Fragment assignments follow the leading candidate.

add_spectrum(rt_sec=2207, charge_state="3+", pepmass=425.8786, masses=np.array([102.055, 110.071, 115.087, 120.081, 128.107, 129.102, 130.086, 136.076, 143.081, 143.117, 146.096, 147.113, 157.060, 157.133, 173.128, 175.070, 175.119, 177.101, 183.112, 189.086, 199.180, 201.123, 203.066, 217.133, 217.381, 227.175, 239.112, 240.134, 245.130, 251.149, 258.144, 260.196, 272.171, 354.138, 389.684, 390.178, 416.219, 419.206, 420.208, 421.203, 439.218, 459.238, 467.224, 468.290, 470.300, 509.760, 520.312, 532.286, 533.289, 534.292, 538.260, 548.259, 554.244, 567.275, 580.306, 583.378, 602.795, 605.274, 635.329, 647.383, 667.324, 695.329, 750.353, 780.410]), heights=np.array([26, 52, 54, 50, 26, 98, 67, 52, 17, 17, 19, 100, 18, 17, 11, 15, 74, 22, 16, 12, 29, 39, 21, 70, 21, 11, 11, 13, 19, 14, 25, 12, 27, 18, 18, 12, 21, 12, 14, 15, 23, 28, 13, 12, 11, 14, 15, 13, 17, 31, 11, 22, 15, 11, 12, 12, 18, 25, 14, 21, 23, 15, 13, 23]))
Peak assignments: 147.113 [y1], 439.218 [y3], 554.244 [y4], 667.324 [y5], 780.410 [y6], 459.238 [y7²⁺], 509.760 [y8²⁺], 567.275 [y9²⁺], 602.795 [y10²⁺], 143.081 [b2], 419.206 [b8²⁺], 129.102 [y1-H2O], 130.086 [y1-NH3], 258.144 [y2-H2O], 421.203 [y3-H2O], 115.087 [a2], 420.208 [precursor-NH3³⁺], 354.138 [internal-DTH], 467.224 [internal-DTHL], 102.055 [imm E], 110.071 [imm H], 136.076 [imm Y]
Rank 1: AADTHLIDYEK
Assignment confidence: 99%
Mods: none
Formula: C56H86N14O20
Monoisotopic mass: 1274.6143 Da
Precursor error: -0.2 ppm
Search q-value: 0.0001
Protein: Ectonucleoside triphosphate diphosphohydrolase 5 (Entpd5, Q9WUZ9)
Taxon: Mus musculus
Precursor neutral mass: 1274.614 Da

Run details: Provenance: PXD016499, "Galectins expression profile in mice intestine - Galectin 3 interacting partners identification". The sample was sourced from Mus musculus. Recorded for this sample: strain: C57BL/6; material: jejunum enterocytes. Digestion: trypsin. Fragmentation: HCD.